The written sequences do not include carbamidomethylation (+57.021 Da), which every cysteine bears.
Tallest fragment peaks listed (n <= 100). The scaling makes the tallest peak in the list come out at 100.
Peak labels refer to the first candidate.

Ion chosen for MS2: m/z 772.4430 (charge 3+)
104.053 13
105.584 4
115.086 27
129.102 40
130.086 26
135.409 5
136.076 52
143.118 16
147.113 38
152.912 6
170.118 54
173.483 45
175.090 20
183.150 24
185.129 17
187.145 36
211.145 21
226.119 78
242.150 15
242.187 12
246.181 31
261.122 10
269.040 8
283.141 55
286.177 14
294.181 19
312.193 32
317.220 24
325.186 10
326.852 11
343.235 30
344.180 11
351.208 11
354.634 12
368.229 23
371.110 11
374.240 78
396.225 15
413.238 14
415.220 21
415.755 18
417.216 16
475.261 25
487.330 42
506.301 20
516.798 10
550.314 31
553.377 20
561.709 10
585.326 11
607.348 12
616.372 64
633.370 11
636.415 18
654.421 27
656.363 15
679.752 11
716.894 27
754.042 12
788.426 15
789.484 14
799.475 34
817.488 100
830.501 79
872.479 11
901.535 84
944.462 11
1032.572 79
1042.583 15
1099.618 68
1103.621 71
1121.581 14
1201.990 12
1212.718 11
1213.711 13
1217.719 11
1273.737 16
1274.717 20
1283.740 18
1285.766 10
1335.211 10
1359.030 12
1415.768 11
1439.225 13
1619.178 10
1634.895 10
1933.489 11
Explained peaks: 104.05 [imm. M]; 129.10 [y1-H2O]; 130.09 [y1-NH3]; 136.08 [imm. Y]; 147.11 [y1]; 183.15 [internal PI-CO]; 185.13 [internal LA]; 211.15 [internal PI]; 226.12 [internal PQ]; 242.15 [internal GLA]; 242.19 [b2]; 246.18 [y2]; 261.12 [internal YP]; 283.14 [internal PQG]; 286.18 [internal AK[hydroxyisobutyryl]]; 294.18 [internal LTP-H2O]; 312.19 [internal LTP]; 317.22 [y3]; 343.24 [b3]; 344.18 [internal K[hydroxyisobutyryl]E]; 374.24 [y4]; 396.23 [internal PQGL]; 413.24 [internal TPIT]; 415.22 [internal AK[hydroxyisobutyryl]E]; 415.76 [y7++]; 417.22 [internal MAK[hydroxyisobutyryl]]; 487.33 [y5]; 516.80 [y9++]; 550.31 [b10++]; 553.38 [b5]; 616.37 [y6]; 633.37 [b12-H2O++]; 636.42 [b6-H2O]; 654.42 [b6]; 799.48 [b7-H2O]; 817.49 [b7]; 830.50 [y7]; 901.54 [y8]; 1032.57 [y9]; 1042.58 [b9]; 1099.62 [b10]; 1103.62 [y10]; 1212.72 [b11]; 1273.74 [y12]; 1283.74 [b12]
Proposed peptide: KLTPITYPQGLAMAK[hydroxyisobutyryl]EIGAVK
Reliability: strong, 90%
Alternatives: none
Calculated mass: 2314.2970 Da
Matched intensity: 70%
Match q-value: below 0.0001
From protein: Ras-related C3 botulinum toxin substrate 1 (Rac1, P63001)
Position in protein: 133-153
Neutral mass: 2314.307 Da
Order not fixed by the main ion series: K1-L2, P4-I5, P8-Q9

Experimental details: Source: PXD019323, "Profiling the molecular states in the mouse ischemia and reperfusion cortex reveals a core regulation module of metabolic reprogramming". In terms of species, the sample is from Mus musculus. Protein cleavage by trypsin. Mass spectrometer Q Exactive Plus, fragmentation HCD.